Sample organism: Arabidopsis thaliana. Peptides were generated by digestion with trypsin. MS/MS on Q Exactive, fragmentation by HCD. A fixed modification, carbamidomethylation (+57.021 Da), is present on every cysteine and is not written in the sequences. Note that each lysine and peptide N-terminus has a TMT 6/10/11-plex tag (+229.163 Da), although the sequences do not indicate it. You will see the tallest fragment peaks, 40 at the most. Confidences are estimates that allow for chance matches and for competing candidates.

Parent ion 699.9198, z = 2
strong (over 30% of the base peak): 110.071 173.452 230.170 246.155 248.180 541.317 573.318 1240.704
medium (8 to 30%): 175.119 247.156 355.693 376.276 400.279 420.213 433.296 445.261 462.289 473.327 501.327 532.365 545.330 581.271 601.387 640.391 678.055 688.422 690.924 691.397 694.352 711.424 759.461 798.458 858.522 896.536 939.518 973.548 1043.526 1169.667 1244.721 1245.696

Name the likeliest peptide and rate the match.
  PVDVASPAGK, firm, 99%

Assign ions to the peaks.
{"230.170": "cleaved tag", "376.276": "y1", "433.296": "y2", "541.317": "b3", "601.387": "y4", "640.391": "b4", "688.422": "y5", "690.924": "prec-18(2+)", "691.397": "prec-17(2+)", "711.424": "b5", "759.461": "y6", "798.458": "b6", "858.522": "y7", "973.548": "y8"}

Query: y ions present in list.
y1, y2, y4, y5, y6, y7 and y8.

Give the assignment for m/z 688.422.
The signal at m/z 688.422 corresponds to y5, namely the last 5 residues (SPAGK), charge 1+.

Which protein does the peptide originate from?
Cinnamoyl-CoA reductase 1 (CCR1, Q9S9N9), residues 2 to 11 (not unique: other genes encoding it, 2).